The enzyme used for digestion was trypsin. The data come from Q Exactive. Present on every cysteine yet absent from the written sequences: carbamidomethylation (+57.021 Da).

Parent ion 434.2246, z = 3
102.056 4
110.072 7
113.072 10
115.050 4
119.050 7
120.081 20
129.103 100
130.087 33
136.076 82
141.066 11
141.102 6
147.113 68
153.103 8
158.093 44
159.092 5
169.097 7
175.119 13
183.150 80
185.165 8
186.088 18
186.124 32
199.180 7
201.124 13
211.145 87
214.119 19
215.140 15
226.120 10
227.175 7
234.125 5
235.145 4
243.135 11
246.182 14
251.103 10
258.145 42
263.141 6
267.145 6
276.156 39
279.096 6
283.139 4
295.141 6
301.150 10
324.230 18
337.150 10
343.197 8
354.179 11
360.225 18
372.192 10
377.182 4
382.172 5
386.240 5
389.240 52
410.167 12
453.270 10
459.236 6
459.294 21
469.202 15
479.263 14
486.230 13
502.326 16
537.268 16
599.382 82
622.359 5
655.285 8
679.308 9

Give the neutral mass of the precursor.
1299.652 Da, where the mass equals 3 times (m/z − 1.00728).

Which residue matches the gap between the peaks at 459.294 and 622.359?
The gap comes to 163.065. The residue that fits is tyrosine (Y), residue mass 163.063.

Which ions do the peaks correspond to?
y1 +K 147.113 | y2 +V 246.182 | y3 +N 360.225 | y4 +V 459.294 | y5 +Y 622.359 | b6 679.308 | y1-H2O 129.103 | y1-NH3 130.087 | y3-NH3 343.197 | b2-NH3 226.120 | b2-H2O^2 113.072 | b4-H2O 459.236 | internal YVN 377.182 | immonium F 120.081 | immonium Y 136.076

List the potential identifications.
KNFSSDYVNVK
Confidence: 99%

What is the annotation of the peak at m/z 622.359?
The ion y5 accounts for m/z 622.359: the last 5 residues (YVNVK), charge 1+.

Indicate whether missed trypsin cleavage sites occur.
The missed-cleavage count is 1, with no cut after K1.

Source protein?
phosphoserine phosphatase (FUT82_00625, A0A0B7GUH7, Treponema phagedenis), residues 112 to 122.

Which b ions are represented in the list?
b6.